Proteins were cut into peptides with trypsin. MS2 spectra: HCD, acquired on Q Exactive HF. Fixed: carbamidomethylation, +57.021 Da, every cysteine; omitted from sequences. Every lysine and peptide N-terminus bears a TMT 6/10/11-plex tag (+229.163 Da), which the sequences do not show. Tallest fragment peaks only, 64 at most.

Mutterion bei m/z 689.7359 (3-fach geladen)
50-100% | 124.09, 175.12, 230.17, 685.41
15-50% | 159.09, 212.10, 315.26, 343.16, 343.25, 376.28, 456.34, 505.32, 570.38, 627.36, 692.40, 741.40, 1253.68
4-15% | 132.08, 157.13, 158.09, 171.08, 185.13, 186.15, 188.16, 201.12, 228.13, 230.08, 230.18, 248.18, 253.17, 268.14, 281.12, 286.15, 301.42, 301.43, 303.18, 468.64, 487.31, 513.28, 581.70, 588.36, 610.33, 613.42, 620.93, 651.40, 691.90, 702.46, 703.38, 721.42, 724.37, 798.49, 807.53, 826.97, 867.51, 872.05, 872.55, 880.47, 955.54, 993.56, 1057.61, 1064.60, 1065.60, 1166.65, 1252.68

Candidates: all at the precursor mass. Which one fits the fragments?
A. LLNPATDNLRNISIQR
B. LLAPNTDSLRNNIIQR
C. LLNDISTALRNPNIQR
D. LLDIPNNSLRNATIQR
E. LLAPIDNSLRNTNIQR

Option C. b and y ions matched in the spectrum: 5 for A, 4 for B, 11 for C, 5 for D and 4 for E.

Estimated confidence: high, 99%
Assignments: int. AL-CO = 157.13 | y1-NH3+ = 158.09 | y1+ = 175.12 | int. AL = 185.13 | int. IS = 201.12 | int. NP = 212.10 | int. LN = 228.13 | int. ND = 230.08 | whole tag = 230.17 | y2-NH3+ = 286.15 | y2+ = 303.18 | a1+ = 315.26 | int. LND = 343.16 | b1+ = 343.25 | b2+ = 456.34 | y4-NH3+ = 513.28 | b3+ = 570.38 | y5-NH3+ = 610.33 | y5+ = 627.36 | b4+ = 685.41 | y12++ = 691.90 | y6-NH3+ = 724.37 | y6+ = 741.40 | b5+ = 798.49 | b6-H2O+ = 867.51 | y7-NH3+ = 880.47 | y8-NH3+ = 993.56 | b8+ = 1057.61 | y9-NH3+ = 1064.60 | y9-NH3+ iso1 = 1065.60 | y11-NH3+ = 1252.68 | y11-NH3+ iso1 = 1253.68